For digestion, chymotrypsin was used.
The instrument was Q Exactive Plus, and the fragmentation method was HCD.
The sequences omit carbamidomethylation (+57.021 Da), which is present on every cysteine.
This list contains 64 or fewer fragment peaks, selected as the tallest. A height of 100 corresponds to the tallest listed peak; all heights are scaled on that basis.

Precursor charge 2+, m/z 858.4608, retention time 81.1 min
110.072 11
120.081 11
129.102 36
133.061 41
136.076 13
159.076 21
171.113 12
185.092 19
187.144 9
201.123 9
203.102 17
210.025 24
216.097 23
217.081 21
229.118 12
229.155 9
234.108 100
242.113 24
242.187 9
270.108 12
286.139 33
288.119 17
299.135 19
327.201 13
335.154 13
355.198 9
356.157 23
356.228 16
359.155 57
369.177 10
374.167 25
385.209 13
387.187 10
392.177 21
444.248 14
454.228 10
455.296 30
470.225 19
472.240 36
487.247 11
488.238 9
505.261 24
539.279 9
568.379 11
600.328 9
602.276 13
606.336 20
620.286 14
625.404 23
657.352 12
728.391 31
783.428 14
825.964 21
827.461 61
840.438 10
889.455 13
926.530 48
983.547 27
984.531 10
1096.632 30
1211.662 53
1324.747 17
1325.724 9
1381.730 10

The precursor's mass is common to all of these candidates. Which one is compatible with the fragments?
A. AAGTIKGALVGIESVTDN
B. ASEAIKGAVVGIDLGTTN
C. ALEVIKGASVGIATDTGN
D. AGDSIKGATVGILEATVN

B - ASEAIKGAVVGIDLGTTN.

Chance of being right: 0.99
Fragment annotation: y1 at 133.06; b2 at 159.08; int. AV at 171.11; int. TT-H2O at 185.09; int. ID-CO at 201.12; int. TT at 203.10; y2-H2O at 216.10; y2-NH3 at 217.08; int. ID at 229.12; y2 at 234.11; int. IK at 242.19; b3-H2O at 270.11; int. GID at 286.14; b3 at 288.12; int. GAVV at 327.20; y3 at 335.15; int. KGAV at 356.23; b4 at 359.16; y4-H2O at 374.17; int. VGID at 385.21; int. DLGT at 387.19; y4 at 392.18; b5-H2O at 454.23; b5 at 472.24; y5-H2O at 487.25; y5-NH3 at 488.24; y5 at 505.26; b6 at 600.33; y6-H2O at 602.28; b13²⁺ at 606.34; y6 at 620.29; b7 at 657.35; b8 at 728.39; b17-H2O²⁺ at 783.43; b9 at 827.46; y9 at 889.46; b10 at 926.53; b11 at 983.55; b12 at 1096.63; b13 at 1211.66; b14 at 1324.75